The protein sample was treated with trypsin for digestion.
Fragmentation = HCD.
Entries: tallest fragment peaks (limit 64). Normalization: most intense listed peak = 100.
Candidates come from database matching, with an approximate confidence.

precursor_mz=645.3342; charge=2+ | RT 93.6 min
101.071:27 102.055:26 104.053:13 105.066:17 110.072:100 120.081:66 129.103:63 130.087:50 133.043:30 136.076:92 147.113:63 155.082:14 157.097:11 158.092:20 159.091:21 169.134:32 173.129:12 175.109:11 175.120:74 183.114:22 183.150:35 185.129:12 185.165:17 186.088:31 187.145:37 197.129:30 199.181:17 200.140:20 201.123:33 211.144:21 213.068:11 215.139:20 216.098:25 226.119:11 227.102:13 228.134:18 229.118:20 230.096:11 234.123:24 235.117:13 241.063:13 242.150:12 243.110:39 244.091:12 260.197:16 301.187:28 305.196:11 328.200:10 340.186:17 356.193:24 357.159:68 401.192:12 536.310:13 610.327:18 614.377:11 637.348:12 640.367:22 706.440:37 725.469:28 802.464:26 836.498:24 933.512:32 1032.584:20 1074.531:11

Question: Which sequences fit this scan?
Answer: C[Carbamidomethyl]PVMSLQDVIK (99%)

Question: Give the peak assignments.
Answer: 147.113 -> y1, 260.197 -> y2, 802.464 -> y7, 933.512 -> y8, 1032.584 -> y9, 357.159 -> b3, 129.103 -> y1-H2O, 130.087 -> y1-NH3, 133.043 -> a1, 230.096 -> a2, 101.071 -> Imm-Q, 104.053 -> Imm-M

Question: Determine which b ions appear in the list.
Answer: b3.

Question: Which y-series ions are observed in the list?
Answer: y1, y2, y7, y8 and y9.

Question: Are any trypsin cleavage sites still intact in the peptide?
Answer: Missed sites: 0.

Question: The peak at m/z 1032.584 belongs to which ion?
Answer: The peak at m/z 1032.584 is y9: the last 9 residues (VMSLQDVIK), charge 1+.